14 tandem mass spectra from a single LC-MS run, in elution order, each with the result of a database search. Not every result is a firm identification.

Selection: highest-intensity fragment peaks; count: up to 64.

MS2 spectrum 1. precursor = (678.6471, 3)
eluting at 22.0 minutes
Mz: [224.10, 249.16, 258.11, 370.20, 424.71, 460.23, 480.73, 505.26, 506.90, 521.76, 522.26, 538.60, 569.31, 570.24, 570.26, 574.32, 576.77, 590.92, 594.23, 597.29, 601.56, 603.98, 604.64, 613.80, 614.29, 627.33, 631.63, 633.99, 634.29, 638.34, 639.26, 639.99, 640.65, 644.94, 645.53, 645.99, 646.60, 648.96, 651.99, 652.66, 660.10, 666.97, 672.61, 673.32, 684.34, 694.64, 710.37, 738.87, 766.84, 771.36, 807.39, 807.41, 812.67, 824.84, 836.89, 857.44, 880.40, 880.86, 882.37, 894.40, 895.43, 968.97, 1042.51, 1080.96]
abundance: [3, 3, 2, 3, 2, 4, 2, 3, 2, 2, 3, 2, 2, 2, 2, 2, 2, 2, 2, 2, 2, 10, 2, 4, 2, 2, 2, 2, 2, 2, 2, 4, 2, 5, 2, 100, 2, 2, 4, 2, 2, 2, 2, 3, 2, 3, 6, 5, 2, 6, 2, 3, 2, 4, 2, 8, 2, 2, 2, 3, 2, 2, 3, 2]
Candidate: GS[Phospho]PVHIHPSSALHEQETK [90%]
PTMs: phosphorylation on S2
Intensity explained: 58%
Source protein: Probable ATP-dependent RNA helicase DHX40 (DHX40, Q8IX18)
Position in protein: 647-664
Assignments: y4 (505.26) | y6 (771.36) | y9 (1042.51) | y9(2+) (521.76) | y11(2+) (613.80) | y13(2+) (738.87) | y14(2+) (807.41) | y16(3+) (603.98) | y12-18(2+) (673.32) | b3-98 (224.10) | b5-98 (460.23) | b7-98 (710.37) | b17-98(2+) (895.43) | p-98(3+) (645.99) | internal EQ (258.11)

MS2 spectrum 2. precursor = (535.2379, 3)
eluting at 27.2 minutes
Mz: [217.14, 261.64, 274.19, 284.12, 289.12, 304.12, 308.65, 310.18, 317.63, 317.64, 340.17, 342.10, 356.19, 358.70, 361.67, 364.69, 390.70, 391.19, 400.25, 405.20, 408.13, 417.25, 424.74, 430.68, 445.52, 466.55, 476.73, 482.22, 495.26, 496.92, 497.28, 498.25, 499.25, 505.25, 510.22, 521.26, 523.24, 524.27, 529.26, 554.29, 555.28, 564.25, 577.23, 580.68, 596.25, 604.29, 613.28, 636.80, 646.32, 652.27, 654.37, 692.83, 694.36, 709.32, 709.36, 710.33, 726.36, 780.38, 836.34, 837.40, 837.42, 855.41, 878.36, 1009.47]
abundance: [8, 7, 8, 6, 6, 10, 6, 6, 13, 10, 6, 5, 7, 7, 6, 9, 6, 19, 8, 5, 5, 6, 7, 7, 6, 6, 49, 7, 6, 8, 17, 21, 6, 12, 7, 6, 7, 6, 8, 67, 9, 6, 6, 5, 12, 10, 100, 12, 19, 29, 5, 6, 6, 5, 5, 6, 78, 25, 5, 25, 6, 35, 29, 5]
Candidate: SKT[Phospho]PTGPELDTSYK [55%]; else S[Phospho]KTPTGPELDTSYK [40%]
Source protein: Nesprin-1 (SYNE1, Q8NF91)
Position in protein: 8358-8371
Assignments, assuming the first: y2 (310.18) | y4 (498.25) | y5 (613.28) | y6 (726.36) | y7 (855.41) | y8(2+) (476.73) | y9 (1009.47) | y9(2+) (505.25) | y11(2+) (604.29) | b6 (652.27) | b8 (878.36) | y5-17 (596.25) | y7-18 (837.40) | b5-98 (497.28) | b5-18 (577.23) | b5-18(2+) (289.12) | b6-98 (554.29) | b6-18(2+) (317.64) | b8-98 (780.38) | b8-98(2+) (390.70) | b8-18(2+) (430.68) | b11-98(2+) (555.28) | internal GPE (284.12) | internal PTGPE (482.22)

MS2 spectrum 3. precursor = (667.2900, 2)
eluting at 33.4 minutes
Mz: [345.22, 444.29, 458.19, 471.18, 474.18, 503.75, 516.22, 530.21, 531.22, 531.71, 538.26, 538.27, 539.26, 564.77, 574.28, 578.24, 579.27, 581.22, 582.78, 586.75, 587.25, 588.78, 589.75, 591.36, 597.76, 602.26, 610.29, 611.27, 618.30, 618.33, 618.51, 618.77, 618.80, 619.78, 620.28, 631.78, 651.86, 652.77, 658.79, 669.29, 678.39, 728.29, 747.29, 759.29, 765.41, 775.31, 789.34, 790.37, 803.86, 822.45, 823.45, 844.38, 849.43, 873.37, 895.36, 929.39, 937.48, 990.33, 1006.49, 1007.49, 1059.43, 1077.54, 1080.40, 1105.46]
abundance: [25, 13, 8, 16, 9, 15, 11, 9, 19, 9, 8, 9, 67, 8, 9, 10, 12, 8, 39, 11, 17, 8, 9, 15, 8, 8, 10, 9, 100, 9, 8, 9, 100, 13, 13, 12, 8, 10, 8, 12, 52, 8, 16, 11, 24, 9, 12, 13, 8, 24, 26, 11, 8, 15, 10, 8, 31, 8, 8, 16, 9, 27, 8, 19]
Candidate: ASAS[Phospho]DGSSFVVAR [98%]
PTMs: phosphorylation on S4
Intensity explained: 44%
Source protein: Golgi-associated plant pathogenesis-related protein 1 (GLIPR2, Q9H4G4)
Position in protein: 120-132
Assignments: y3 (345.22) | y4 (444.29) | y5 (591.36) | y6 (678.39) | y7 (765.41) | y8 (822.45) | y9 (937.48) | y12(2+) (631.78) | y10-98 (1006.49) | y10-98(2+) (503.75) | y11-98 (1077.54) | y11-98(2+) (539.26) | y12-98(2+) (582.78) | b6-98 (471.18) | p-98(2+) (618.30) | p-17(2+) (658.79)

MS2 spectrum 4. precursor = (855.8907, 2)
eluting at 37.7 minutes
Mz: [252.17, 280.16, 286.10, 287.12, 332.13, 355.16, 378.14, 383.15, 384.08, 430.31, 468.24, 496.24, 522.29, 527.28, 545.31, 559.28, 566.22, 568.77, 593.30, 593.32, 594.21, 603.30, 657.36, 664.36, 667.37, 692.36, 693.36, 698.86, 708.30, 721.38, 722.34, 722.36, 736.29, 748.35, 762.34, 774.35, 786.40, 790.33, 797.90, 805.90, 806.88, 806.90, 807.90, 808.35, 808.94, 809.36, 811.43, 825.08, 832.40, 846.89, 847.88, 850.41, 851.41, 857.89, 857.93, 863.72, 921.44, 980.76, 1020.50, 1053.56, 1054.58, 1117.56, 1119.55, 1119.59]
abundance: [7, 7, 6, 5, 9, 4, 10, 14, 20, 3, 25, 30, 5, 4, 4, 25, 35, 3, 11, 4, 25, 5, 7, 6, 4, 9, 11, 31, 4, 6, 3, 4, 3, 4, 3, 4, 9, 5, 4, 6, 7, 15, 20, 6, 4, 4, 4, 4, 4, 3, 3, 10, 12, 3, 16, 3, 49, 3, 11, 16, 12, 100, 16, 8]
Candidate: SES[Phospho]PIPVAEQGTLM[Oxidation]R [98%]
PTMs: phosphorylation on S3 and oxidation on M14
Intensity explained: 64%
Source protein: Zinc finger BED domain-containing protein 6 (ZBED6, P86452)
Position in protein: 379-393
Assignments: y5 (593.30) | y6 (721.38) | y7 (850.41) | y8 (921.44) | y9 (1020.50) | y10 (1117.56) | y10(2+) (559.28) | y12(2+) (664.36) | b3 (384.08) | b5 (594.21) | b7 (790.33) | y7-64 (786.40) | y7-18 (832.40) | y10-64 (1053.56) | y10-64(2+) (527.28) | y13-98(2+) (698.86) | b3-98 (286.10) | b4-98 (383.15) | b5-98 (496.24) | b7-98 (692.36) | a5 (566.22) | a7 (762.34) | p-98(2+) (806.90) | p-18(2+) (846.89) | internal S[Phospho]PI (378.14)

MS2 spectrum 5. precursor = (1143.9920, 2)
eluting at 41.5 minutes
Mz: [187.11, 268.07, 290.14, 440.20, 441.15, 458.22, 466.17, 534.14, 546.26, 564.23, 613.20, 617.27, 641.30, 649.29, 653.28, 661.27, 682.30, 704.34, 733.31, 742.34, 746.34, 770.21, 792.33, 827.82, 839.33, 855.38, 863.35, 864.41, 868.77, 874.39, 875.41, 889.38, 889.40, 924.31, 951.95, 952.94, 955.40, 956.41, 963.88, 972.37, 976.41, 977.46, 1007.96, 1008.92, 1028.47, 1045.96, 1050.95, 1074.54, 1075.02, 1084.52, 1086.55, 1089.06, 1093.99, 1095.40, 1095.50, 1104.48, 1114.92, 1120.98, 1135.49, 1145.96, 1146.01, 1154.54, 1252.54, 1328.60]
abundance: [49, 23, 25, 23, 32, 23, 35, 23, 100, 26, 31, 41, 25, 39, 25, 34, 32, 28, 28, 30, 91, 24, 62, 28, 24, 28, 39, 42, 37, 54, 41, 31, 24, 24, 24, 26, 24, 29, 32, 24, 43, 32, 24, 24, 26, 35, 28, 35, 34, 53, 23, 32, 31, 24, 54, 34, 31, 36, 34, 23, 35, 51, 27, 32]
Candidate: VSVGDSSQEFS[Phospho]PIQEAQQDR [90%]
PTMs: phosphorylation on S11
Intensity explained: 29%
Source protein: AP-4 complex accessory subunit RUSC2 (RUSC2, Q8N2Y8)
Position in protein: 564-583
Assignments: y2 (290.14) | y4 (546.26) | y6 (746.34) | y7 (874.39) | y9 (1084.52) | y18(2+) (1050.95) | b2 (187.11) | b5 (458.22) | b9 (889.38) | y10-18(2+) (617.27) | y14-17(2+) (863.35) | y16-18(2+) (963.88) | b8-18 (742.34) | p-17(2+) (1135.49)

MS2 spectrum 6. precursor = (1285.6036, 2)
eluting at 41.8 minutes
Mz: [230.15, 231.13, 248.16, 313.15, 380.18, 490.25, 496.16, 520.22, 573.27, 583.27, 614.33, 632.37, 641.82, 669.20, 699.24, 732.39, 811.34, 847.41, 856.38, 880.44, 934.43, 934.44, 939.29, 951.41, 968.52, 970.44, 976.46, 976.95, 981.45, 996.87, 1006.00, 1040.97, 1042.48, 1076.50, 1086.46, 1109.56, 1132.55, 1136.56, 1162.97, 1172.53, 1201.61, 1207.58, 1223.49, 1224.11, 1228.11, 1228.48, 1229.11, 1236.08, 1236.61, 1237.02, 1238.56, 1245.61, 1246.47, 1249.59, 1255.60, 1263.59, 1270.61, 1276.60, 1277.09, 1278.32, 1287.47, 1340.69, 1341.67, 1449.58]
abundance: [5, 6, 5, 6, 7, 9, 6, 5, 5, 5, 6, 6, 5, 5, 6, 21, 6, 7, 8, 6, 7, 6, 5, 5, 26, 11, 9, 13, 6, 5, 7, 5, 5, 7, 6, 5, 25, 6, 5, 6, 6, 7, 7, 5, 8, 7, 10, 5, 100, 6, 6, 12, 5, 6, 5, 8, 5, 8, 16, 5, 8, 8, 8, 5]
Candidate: STSTLEIQPSRAS[Phospho]PTSDIESVER [75%]; else STSTLEIQPS[Phospho]RASPTSDIESVER [10%]
Source protein: DDB1- and CUL4-associated factor 5 (DCAF5, Q96JK2)
Position in protein: 636-658
Assignments, assuming the first: y7 (847.41) | y8 (934.44) | y10 (1132.55) | b5 (490.25) | b18(2+) (976.46) | b19(2+) (1040.97) | b13-98 (1340.69) | p-98(2+) (1236.61) | p-18(2+) (1276.60) | p-17(2+) (1277.09) | internal QPS (313.15) | b18(2+) iso1 (976.95)

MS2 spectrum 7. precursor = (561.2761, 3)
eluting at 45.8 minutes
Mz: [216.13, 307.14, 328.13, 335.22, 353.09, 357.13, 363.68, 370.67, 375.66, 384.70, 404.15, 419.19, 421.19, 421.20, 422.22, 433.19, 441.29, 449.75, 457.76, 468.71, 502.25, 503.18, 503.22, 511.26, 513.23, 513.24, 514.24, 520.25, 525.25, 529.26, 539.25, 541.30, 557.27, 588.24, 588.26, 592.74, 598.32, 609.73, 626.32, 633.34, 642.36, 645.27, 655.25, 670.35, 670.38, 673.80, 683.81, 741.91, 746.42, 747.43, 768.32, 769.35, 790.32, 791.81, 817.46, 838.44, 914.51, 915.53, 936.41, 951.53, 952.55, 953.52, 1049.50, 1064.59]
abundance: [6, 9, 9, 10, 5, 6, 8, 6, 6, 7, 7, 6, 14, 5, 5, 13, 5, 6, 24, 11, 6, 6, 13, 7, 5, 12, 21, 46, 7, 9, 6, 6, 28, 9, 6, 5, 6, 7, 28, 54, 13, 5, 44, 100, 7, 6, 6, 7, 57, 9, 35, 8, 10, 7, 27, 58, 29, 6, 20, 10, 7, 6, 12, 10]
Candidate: TS[Phospho]RTEIPALLVNC[Carbamidomethyl]K [60%]; else TSRT[Phospho]EIPALLVNC[Carbamidomethyl]K [25%]; else T[Phospho]SRTEIPALLVNC[Carbamidomethyl]K [15%]
Source protein: Nuclear receptor-interacting protein 2 (NRIP2, Q9BQI9)
Position in protein: 152-165
Assignments, assuming the first: y2 (307.14) | y3 (421.19) | y4 (520.25) | y5 (633.34) | y6 (746.42) | y7 (817.46) | y8 (914.51) | y8(2+) (457.76) | b5 (655.25) | b5(2+) (328.13) | b6 (768.32) | b7(2+) (433.19) | b8 (936.41) | b8(2+) (468.71) | b9 (1049.50) | b9(2+) (525.25) | y4-17 (503.22) | y13-98(2+) (741.91) | b5-98 (557.27) | b6-98 (670.35) | b6-18(2+) (375.66) | b8-98 (838.44) | b9-98 (951.53) | b10-98 (1064.59)

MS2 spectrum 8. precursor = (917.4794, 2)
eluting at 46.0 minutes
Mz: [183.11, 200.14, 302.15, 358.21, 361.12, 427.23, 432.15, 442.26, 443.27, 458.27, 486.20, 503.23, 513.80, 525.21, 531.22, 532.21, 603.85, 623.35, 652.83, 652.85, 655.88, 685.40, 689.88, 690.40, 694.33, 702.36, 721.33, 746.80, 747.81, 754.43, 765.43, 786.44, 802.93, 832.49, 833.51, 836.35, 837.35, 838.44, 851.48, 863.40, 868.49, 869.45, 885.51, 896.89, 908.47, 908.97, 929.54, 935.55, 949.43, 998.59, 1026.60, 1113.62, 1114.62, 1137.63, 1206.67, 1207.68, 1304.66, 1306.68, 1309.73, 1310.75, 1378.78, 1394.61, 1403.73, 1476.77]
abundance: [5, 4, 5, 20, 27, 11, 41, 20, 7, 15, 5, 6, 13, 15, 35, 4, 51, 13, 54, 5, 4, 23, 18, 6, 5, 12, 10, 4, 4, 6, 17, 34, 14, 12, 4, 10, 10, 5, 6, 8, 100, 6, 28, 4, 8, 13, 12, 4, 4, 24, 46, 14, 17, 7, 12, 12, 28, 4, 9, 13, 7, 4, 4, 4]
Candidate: SAAKS[Phospho]PVDIVTGGISPVR [99%]
PTMs: phosphorylation on S5
Intensity explained: 47%
Source protein: Lipopolysaccharide-responsive and beige-like anchor protein (LRBA, P50851)
Position in protein: 1484-1501
Assignments: y4 (458.27) | y7 (685.40) | y8 (786.44) | y9 (885.51) | y9(2+) (443.27) | y10 (998.59) | y11 (1113.62) | y13 (1309.73) | y14 (1476.77) | y15(2+) (802.93) | y16(2+) (838.44) | b4 (358.21) | b5 (525.21) | b7 (721.33) | b8 (836.35) | b9 (949.43) | y14-98 (1378.78) | y14-98(2+) (689.88) | b5-98 (427.23) | b7-98 (623.35) | b9-98 (851.48) | p-98(2+) (868.49) | p-18(2+) (908.47) | p-17(2+) (908.97) | internal AK (200.14) | b8 iso1 (837.35) | y11 iso1 (1114.62)

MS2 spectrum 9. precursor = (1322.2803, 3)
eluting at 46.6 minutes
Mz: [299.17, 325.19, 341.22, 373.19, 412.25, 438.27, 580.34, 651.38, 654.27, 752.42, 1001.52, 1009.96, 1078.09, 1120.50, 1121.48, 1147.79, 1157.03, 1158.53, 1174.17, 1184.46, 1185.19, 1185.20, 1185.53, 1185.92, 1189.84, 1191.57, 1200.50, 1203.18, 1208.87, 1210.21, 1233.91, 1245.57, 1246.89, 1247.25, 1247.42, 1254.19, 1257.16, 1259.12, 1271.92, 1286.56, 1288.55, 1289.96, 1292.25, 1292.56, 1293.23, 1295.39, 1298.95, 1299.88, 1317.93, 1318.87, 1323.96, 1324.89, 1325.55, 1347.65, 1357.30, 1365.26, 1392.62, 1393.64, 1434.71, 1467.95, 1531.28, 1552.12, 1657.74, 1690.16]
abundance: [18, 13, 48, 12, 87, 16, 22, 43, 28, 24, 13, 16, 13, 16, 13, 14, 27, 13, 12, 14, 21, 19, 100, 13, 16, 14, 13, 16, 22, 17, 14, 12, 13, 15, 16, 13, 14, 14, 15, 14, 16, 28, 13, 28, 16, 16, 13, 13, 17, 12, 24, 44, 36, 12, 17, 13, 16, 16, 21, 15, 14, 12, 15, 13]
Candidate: LNLAPAATTSNEPSGNNPPTHLSLDPTNAENTASQS[Phospho]PR [45%]; else LNLAPAATTSNEPSGNNPPTHLSLDPTNAENTAS[Phospho]QSPR [10%]
Assignments, assuming the first: y5 (654.27) | y21(2+) (1157.03) | y31(2+) (1657.74) | b3 (341.22) | b4 (412.25) | b6 (580.34) | b7 (651.38) | b8 (752.42) | b27-17(2+) (1347.65) | internal NLA (299.17)

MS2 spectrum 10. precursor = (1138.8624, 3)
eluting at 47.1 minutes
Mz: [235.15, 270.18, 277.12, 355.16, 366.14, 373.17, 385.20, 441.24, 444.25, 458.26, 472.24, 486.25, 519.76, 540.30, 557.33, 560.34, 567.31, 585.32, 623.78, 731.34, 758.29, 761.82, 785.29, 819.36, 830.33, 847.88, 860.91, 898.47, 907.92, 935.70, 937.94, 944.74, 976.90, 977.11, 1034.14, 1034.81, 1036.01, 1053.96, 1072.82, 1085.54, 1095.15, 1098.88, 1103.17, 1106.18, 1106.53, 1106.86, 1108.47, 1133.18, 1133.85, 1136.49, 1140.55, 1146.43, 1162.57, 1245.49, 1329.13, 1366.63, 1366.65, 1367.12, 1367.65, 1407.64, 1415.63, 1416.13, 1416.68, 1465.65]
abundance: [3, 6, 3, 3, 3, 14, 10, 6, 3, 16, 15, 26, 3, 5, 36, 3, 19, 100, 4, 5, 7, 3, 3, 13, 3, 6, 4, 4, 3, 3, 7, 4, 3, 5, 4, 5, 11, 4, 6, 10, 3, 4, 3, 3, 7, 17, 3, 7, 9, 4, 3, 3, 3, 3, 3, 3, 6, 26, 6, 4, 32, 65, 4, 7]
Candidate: LSDGLVPSQGNIEHSADGPPVVTAEDASLEDS[Phospho]K [70%]; else LSDGLVPSQGNIEHSADGPPVVTAEDAS[Phospho]LEDSK [20%]
Assignments, assuming the first: y6 (758.29) | y11 (1245.49) | y15(2+) (819.36) | y16(2+) (847.88) | y27(2+) (1415.63) | b4 (373.17) | b5 (486.25) | b6 (585.32) | b17(2+) (860.91) | b19(2+) (937.94) | b21(2+) (1036.01) | b22(2+) (1085.54) | b27(2+) (1329.13) | y12-98(2+) (623.78) | y21-18(2+) (1108.47) | y27-98(2+) (1366.63) | b4-18 (355.16) | b6-18 (567.31) | b24-18(2+) (1162.57) | a5 (458.26) | a6 (557.33) | p-98(3+) (1106.18) | p-17(3+) (1133.18) | y27(2+) iso1 (1416.13)

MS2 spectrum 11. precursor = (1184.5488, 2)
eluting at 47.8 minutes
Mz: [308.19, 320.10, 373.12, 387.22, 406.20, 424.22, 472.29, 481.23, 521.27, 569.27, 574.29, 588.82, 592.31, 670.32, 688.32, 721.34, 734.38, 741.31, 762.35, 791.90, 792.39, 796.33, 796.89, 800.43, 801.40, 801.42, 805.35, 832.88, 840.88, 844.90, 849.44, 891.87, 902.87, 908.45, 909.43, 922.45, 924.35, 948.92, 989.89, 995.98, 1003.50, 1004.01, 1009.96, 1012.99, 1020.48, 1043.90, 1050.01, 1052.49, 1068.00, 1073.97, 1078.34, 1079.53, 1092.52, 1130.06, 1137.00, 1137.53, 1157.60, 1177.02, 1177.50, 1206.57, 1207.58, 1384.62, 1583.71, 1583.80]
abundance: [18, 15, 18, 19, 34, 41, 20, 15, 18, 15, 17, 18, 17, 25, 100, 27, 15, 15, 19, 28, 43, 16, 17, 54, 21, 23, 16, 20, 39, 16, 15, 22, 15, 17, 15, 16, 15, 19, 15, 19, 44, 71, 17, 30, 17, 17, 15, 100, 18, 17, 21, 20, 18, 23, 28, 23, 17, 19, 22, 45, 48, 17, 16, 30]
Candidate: YTPPTQPPIS[Phospho]PPYQEAC[Carbamidomethyl]TLK [90%]
PTMs: phosphorylation on S10 and carbamidomethylation on C17
Intensity explained: 41%
Source protein: tRNA (cytidine(32)/guanosine(34)-2'-O)-methyltransferase (FTSJ1, Q9UET6)
Position in protein: 262-281
Assignments: y4 (521.27) | y5 (592.31) | y6 (721.34) | y10 (1206.57) | y13 (1583.71) | y14(2+) (840.88) | y18(2+) (1052.49) | b6 (688.32) | y5-18 (574.29) | y9-17 (1092.52) | y14-98(2+) (791.90) | y18-98(2+) (1003.50) | b6-18 (670.32) | internal PPI (308.19) | internal PPTQ (424.22) | y18-98(2+) iso1 (1004.01) | y10 iso1 (1207.58)

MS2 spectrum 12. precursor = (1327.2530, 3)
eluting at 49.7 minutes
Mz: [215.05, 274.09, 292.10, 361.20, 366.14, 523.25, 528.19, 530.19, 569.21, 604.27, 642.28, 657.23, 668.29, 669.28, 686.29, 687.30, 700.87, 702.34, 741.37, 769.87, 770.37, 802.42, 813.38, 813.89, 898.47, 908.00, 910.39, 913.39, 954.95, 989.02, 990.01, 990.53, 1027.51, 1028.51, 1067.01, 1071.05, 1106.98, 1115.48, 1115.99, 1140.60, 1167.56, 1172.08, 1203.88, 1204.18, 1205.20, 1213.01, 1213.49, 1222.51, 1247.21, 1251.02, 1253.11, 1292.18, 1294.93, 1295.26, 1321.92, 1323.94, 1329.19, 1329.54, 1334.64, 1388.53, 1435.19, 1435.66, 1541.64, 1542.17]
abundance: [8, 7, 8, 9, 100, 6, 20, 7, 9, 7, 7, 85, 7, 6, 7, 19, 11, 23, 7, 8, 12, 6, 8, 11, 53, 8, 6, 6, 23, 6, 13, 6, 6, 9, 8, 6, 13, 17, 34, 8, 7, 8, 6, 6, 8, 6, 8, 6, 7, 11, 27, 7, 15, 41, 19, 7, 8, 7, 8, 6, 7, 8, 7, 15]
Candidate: ELEGQEPEPRPTEEEPGS[Phospho]PWSGPDELEPVVQDGQR [85%]
PTMs: phosphorylation on S18
Intensity explained: 28%
Source protein: Zinc finger protein ZFPM1 (ZFPM1, Q8IX07)
Position in protein: 67-101
Assignments: y6 (702.34) | y8 (898.47) | y9 (1027.51) | y10 (1140.60) | y13(2+) (741.37) | y14(2+) (769.87) | y15(2+) (813.38) | y17(2+) (954.95) | y20(2+) (1115.48) | b6 (686.29) | b27(2+) (1541.64) | y20-17(2+) (1106.98) | b6-18 (668.29) | b6-17 (669.28) | b21-17(2+) (1213.01) | y14(2+) iso1 (770.37) | y20(2+) iso1 (1115.99)

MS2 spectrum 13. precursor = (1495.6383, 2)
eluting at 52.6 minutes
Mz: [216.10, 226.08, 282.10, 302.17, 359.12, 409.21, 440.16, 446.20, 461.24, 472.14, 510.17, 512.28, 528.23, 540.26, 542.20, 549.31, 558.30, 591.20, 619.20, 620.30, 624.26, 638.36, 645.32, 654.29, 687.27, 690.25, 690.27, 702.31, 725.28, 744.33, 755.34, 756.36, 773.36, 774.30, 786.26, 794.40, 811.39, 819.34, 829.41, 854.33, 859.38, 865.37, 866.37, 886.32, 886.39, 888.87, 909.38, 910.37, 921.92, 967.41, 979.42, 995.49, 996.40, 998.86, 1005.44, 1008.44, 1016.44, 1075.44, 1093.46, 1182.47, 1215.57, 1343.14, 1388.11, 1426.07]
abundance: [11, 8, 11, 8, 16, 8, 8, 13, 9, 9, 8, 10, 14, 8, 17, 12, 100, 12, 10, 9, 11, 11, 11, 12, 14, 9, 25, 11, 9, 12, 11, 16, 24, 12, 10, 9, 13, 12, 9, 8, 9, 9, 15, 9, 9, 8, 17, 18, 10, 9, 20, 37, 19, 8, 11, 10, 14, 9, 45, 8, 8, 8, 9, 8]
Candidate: TISIDENMEPSPTGDFYPSPSS[Phospho]PAAGSR [65%]; else TISIDENMEPSPTGDFYPS[Phospho]PSSPAAGSR [15%]; else TISIDENMEPSPTGDFYPSPS[Phospho]SPAAGSR [5%]
Source protein: Nuclear factor 1 B-type (NFIB, O00712)
Position in protein: 274-301
Assignments, assuming the first: y5 (461.24) | y6 (558.30) | y7 (725.28) | y9 (909.38) | y10 (996.40) | y11 (1093.46) | y19(2+) (979.42) | b3 (302.17) | b7 (773.36) | y9-98 (811.39) | y11-98 (995.49) | y11-18 (1075.44) | b5-18 (512.28) | b7-18 (755.34) | b8-18 (886.39) | internal DEN (359.12)

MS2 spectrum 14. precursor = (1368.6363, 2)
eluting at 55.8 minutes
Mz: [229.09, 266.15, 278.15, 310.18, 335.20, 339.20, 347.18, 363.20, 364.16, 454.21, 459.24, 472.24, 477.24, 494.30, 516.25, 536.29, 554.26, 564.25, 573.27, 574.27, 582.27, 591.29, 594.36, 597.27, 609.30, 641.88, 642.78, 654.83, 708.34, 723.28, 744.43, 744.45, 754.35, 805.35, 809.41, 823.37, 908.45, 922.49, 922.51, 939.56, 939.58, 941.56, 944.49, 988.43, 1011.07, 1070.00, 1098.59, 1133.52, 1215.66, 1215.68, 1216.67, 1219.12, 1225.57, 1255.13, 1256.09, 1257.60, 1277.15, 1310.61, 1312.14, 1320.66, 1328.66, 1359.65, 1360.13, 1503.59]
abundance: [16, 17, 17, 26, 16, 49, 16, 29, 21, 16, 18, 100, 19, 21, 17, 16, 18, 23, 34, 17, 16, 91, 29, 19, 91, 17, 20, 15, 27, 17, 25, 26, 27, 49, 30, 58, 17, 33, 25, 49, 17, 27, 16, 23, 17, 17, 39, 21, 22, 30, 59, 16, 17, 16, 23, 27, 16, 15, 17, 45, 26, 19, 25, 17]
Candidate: EPHLNYS[Phospho]PTC[Carbamidomethyl]LEPPVLSIHPGAID [80%]; else EPHLNYSPT[Phospho]C[Carbamidomethyl]LEPPVLSIHPGAID [10%]
Source protein: Immunoglobulin superfamily member 3 (IGSF3, O75054)
Position in protein: 1171-1194
Assignments, assuming the first: y5 (472.24) | y6 (609.30) | y8 (809.41) | y12 (1215.68) | b3 (364.16) | b5 (591.29) | b6 (754.35) | y23-98(2+) (1255.13) | b4-18 (459.24) | b5-18 (573.27) | b7-98 (823.37) | b12-18 (1503.59) | p-17(2+) (1360.13) | internal PGAI (339.20)

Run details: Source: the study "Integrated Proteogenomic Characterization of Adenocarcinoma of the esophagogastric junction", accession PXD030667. Sample origin: Homo sapiens. Protease for the digest: trypsin. These spectra were measured on autoflex.